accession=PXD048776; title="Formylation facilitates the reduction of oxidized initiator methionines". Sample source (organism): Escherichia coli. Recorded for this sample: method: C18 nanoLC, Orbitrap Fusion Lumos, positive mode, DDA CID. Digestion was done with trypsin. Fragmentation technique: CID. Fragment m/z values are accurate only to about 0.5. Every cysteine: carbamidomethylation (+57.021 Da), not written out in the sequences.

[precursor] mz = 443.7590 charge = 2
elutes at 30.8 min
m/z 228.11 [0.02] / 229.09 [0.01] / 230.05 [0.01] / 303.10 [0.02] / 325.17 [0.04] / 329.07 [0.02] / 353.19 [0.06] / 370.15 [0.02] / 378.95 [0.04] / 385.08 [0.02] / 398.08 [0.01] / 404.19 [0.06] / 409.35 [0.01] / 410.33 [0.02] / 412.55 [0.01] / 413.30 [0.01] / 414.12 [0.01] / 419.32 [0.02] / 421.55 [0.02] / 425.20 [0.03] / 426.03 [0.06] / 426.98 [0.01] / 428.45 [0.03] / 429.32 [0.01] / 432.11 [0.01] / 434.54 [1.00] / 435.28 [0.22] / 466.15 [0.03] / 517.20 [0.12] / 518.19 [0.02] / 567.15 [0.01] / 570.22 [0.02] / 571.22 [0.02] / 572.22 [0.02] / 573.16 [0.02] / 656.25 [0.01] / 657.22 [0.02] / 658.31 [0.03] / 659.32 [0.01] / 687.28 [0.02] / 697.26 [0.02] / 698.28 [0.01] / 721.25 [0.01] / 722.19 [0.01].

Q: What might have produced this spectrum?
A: {"QAGIITGAR": "95%"}

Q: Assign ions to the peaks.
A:
404.19 y4
517.20 y5
353.19 b4-NH3
466.15 b5-NH3
434.54 precursor-H2O 2+
518.19 y5 13C

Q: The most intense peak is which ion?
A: It is precursor-H2O 2+ at m/z 434.54: the whole peptide after loss of water.

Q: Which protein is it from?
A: Regulatory protein AsnC (asnC, P0ACI8), residues 48 to 56.

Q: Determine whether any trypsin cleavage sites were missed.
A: None present.